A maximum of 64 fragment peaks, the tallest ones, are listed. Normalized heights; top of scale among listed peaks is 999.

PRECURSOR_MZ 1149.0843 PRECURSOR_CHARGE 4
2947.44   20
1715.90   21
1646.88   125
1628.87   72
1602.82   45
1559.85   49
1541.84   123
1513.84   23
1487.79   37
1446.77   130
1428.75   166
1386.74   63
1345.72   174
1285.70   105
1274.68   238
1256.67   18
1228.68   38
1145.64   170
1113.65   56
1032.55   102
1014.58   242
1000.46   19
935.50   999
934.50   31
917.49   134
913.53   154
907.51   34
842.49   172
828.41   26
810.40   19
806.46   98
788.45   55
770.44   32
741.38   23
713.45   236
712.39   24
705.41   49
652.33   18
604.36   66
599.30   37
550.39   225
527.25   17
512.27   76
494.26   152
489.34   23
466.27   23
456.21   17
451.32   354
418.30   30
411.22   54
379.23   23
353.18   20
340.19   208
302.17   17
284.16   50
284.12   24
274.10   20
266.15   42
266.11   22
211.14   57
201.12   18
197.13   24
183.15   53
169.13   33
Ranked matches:
1. [TMTpro]-LADTTEPLEATLSPVSIDSAASGDTMLDTTGDVTAEYVK[TMTpro] (99%)
Modifications: a TMTpro tag on the N-terminus and a TMTpro tag on K39
Monoisotopic mass: 4592.3076 Da
Precursor mass error: +0.1 ppm
Intensity explained: 91%
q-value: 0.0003
Species: Rattus norvegicus
Precursor neutral mass: 4592.308 Da
Order taken from the database: P14-M26
Peak assignments: 451.32 [y1+] | 550.39 [y2+] | 713.45 [y3+] | 842.49 [y4+] | 913.53 [y5+] | 1014.58 [y6+] | 1113.65 [y7+] | 1228.68 [y8+] | 1285.70 [y9+] | 1386.74 [y10+] | 1487.79 [y11+] | 1602.82 [y12+] | 1715.90 [y13+] | 2947.44 [y26+] | 418.30 [b1+] | 489.34 [b2+] | 604.36 [b3+] | 705.41 [b4+] | 806.46 [b5+] | 935.50 [b6+] | 1032.55 [b7+] | 1145.64 [b8+] | 1274.68 [b9+] | 1345.72 [b10+] | 1446.77 [b11+] | 1559.85 [b12+] | 1646.88 [b13+] | 788.45 [b5-H2O+] | 917.49 [b6-H2O+] | 1256.67 [b9-H2O+] | 1428.75 [b11-H2O+] | 1541.84 [b12-H2O+] | 1628.87 [b13-H2O+] | 907.51 [a6+] | 169.13 [int PV-CO] | 183.15 [int PL-CO] | 197.13 [int PV] | 201.12 [int LS] | 211.14 [int PL] | 266.15 [int SPV-H2O] | 274.10 [int DSA] | 284.16 [int SPV] | 302.17 [int TLS] | 340.19 [int EPL] | 411.22 [int PLEA] | 512.27 [int PLEAT] | 599.30 [int PVSIDS]

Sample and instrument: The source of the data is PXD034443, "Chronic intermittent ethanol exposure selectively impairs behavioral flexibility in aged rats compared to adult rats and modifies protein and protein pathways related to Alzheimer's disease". The biological material was derived from Rattus norvegicus. The sample: material: hippocampus; time: aged (70 weeks old at start); tmt mix: ethanol gavage and water gavage rats; fraction: 15. Proteins were proteolysed with trypsin. The mass spectrometer was Q Exactive HF.